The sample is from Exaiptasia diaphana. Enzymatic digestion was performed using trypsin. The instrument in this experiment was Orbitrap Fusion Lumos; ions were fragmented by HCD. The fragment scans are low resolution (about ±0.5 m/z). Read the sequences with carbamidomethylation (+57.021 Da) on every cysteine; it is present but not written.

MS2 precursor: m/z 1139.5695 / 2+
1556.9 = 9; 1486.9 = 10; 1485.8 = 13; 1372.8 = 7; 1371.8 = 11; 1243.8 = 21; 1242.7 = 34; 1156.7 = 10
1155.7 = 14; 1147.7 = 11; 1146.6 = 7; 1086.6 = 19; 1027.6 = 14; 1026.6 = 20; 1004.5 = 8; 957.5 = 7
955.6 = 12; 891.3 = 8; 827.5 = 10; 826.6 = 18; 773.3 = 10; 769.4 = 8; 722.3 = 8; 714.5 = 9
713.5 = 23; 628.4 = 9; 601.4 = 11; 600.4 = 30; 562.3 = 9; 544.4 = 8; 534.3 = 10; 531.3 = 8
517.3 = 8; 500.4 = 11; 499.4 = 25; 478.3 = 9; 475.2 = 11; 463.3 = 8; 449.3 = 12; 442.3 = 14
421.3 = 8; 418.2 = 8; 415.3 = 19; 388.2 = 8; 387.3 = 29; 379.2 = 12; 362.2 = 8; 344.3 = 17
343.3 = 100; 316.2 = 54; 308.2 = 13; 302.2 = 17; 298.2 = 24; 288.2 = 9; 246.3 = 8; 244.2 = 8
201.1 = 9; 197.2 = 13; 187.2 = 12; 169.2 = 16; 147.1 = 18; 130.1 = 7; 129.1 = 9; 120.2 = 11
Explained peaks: 147.1 [y1+] | 246.3 [y2+] | 343.3 [y3+] | 442.3 [y4+] | 499.4 [y5+] | 600.4 [y6+] | 713.5 [y7+] | 826.6 [y8+] | 955.6 [y9+] | 1026.6 [y10+] | 1155.7 [y11+] | 1242.7 [y12+] | 1371.8 [y13+] | 1485.8 [y14+] | 1556.9 [y15+] | 201.1 [b2+] | 316.2 [b3+] | 415.3 [b4+] | 562.3 [b5+] | 722.3 [b6+] | 129.1 [y1-H2O+] | 298.2 [b3-H2O+] | 544.4 [b5-H2O+] | 288.2 [a3+] | 387.3 [a4+] | 534.3 [a5+] | 120.2 [immonium F] | 500.4 [y5+ iso1] | 601.4 [y6+ iso1] | 714.5 [y7+ iso1] | 827.5 [y8+ iso1] | 1027.6 [y10+ iso1] | 1156.7 [y11+ iso1] | 1243.8 [y12+ iso1] | 1372.8 [y13+ iso1] | 1486.9 [y14+ iso1]
Shortlist: {"LSDVFCANESEAELLTGVPVK": 0.99}
Mods: only the fixed ones; Elemental formula: C99H160N24O35S; Intensity explained: 69%; Organism: Exaiptasia diaphana; Order not shown by the fragments: L1-S2